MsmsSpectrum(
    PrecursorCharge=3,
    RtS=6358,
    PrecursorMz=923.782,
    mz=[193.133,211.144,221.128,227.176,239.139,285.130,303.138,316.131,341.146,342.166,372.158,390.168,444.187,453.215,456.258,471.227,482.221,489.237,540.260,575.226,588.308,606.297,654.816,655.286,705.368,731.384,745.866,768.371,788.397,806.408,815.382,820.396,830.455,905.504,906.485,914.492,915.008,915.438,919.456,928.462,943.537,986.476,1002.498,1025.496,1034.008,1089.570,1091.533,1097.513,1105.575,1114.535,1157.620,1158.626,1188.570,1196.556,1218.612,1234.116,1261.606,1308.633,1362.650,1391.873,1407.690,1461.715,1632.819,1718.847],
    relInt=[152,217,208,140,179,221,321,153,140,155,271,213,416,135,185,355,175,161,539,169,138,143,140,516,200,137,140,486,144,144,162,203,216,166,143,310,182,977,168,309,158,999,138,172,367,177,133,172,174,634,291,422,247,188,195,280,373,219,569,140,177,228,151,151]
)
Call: [+42.0106]-IM[+15.9949]SVVDPNHSGLVTFQAFIDFMSR
Confidence in the match: 80%
Precursor neutral mass: 2768.324 Da
Fragment matches: b2-CH4SO+ 239.139; b2+ 303.138; b3-H2O+ 372.158; b3+ 390.168; b4-H2O+ 471.227; b4+ 489.237; y4+ 540.260; b5+ 588.308; internal PNHSGL 606.297; b12++ 654.816; y5+ 655.286; b14-H2O++ 745.866; y6+ 768.371; y7+ 915.438; y16++ 928.462; y8+ 986.476; y18-NH3++ 1025.496; y18++ 1034.008; y9-NH3+ 1097.513; y9+ 1114.535; y22++ 1234.116; y10+ 1261.606; b12+ 1308.633; y11+ 1362.650; b13+ 1407.690; y12+ 1461.715; y15+ 1718.847

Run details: The material is from Mus musculus. Sample conditions: strain: C57BL/6; material: jejunum enterocytes. The digest was prepared with trypsin. These are HCD spectra.